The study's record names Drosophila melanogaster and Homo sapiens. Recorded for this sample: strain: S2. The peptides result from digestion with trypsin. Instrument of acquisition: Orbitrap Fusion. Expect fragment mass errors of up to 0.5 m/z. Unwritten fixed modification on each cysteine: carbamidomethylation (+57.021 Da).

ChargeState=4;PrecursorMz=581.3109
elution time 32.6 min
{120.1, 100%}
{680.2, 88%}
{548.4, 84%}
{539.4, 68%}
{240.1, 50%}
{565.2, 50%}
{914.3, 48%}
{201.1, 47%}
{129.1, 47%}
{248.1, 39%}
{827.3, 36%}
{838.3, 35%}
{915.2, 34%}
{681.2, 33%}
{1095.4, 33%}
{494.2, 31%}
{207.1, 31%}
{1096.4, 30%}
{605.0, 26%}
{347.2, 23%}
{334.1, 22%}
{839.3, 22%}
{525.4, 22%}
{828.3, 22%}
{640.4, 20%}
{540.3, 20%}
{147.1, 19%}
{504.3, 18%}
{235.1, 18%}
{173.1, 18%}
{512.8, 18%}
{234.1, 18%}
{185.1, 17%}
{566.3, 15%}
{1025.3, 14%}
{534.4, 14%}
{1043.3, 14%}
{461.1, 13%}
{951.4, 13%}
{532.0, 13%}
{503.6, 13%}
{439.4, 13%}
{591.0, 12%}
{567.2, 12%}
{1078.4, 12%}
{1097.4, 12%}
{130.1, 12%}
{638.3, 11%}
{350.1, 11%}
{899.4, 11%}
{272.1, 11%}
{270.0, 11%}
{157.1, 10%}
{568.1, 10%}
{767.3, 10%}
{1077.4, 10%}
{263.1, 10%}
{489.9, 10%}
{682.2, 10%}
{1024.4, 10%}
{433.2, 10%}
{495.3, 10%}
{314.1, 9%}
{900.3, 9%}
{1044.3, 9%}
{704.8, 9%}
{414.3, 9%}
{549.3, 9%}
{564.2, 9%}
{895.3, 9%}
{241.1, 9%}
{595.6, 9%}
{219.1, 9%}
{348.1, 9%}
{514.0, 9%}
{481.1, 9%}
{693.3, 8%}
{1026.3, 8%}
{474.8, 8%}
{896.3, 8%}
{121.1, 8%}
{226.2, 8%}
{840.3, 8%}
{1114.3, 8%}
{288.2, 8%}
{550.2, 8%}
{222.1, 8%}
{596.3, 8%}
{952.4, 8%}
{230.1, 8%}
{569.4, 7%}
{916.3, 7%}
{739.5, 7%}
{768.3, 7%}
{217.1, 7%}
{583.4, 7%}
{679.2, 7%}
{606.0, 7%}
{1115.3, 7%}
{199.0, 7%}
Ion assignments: imm(F) = 120.1 | y1 = 147.1 | b2-H2O = 240.1 | y2 = 248.1 | y3 = 347.2 | y7++ = 414.3 | y4 = 494.2 | y4 iso1 = 495.3 | b9++ = 512.8 | b10-H2O++ = 539.4 | b10++ or b15+++ = 548.4 | b5-H2O = 564.2 | y5 = 565.2 | y5 iso1 = 566.3 | b11++ = 605.0 | b12++ = 640.4 | y6 = 680.2 | y6 iso1 = 681.2 | b6-H2O = 693.3 | b13++ = 704.8 | b14-H2O++ = 739.5 | y7 = 827.3 | y7 iso1 = 828.3 | b8 = 895.3 | y8 = 914.3 | y8 iso1 = 915.2 | b9 = 1024.4 | y9-H2O = 1025.3 | y9-H2O iso1 = 1026.3 | y9 = 1043.3 | y9 iso1 = 1044.3 | b10 = 1095.4 | y10 = 1114.3 | y10 iso1 = 1115.3
Ranking: {"EKPKVELAEAIAESFDAFVTK": "99%"}
Modified residues: none; Share of listed intensity explained: 53%; Backbone bonds with an ion: 13 of 20; Protein: Integrator complex subunit 3 (IntS3, Q7PLS8); Residues: 576-596; Organism: Drosophila melanogaster; Order not shown by the fragments: E1-A8